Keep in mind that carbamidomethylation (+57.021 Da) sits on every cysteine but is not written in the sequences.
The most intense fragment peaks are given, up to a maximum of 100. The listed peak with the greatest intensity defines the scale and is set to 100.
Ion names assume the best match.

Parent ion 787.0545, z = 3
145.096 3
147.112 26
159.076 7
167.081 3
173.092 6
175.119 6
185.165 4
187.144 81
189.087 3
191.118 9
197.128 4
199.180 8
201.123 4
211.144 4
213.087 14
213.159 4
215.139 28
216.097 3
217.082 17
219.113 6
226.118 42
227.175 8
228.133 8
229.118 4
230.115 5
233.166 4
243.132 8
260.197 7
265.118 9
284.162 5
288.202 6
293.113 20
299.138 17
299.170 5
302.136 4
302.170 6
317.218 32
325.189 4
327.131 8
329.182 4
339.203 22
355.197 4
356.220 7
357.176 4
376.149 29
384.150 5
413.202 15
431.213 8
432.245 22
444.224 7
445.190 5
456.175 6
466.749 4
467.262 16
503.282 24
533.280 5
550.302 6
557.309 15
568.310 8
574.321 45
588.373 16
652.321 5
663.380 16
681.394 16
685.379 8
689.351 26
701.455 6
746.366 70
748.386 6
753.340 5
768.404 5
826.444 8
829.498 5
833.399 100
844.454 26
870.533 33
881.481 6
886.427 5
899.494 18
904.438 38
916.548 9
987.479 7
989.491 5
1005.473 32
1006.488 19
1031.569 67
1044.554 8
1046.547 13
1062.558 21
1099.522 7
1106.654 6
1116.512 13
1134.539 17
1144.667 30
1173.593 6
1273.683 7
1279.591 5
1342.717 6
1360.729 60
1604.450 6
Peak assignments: 147.112 is y1, 260.197 is y2, 317.218 is y3, 432.245 is y4, 503.282 is y5, 574.321 is y6, 689.351 is y7, 746.366 is y8, 833.399 is y9, 904.438 is y10, 1005.473 is y11, 1134.539 is y12, 219.113 is b2, 444.224 is b4, 557.309 is b5, 899.494 is b9, 1062.558 is b10, 886.427 is y10-H2O, 987.479 is y11-H2O, 1116.512 is y12-H2O, 1279.591 is y13-H2O, 768.404 is b8-H2O, 881.481 is b9-H2O, 1044.554 is b10-H2O, 191.118 is a2, 216.097 is int(ASG), 230.115 is int(GAT), 299.170 is int(QLG), 302.136 is int(ETA), 339.203 is int(PQL), 357.176 is int(ADGL), 456.175 is int(YYE), 467.262 is int(PQLGA), 568.310 is int(PQLGAT)
Best candidate: FAPQLGATLYYETASGDAADGLK
Certainty: confident, 99%
PTMs: none
Error: +1.6 ppm
Matched intensity: 43%
Backbone bonds with an ion: 17 of 22
Organism: Bdellovibrio bacteriovorus
Neutral mass: 2358.142 Da
Residues the ladder does not order: F1-A2, P3-Q4, G6-L9
Probably mixed in: TISEIDSQISQLIK (2+, m/z 787.94): 215.139 is b2, 302.170 is b3, 431.213 is b4, 588.373 is y5, 701.455 is y6, 916.548 is y8, 1031.569 is y9, 1360.729 is y12

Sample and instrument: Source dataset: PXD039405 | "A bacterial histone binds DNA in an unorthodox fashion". Enzyme used for proteolysis: trypsin. Ion dissociation was performed by HCD.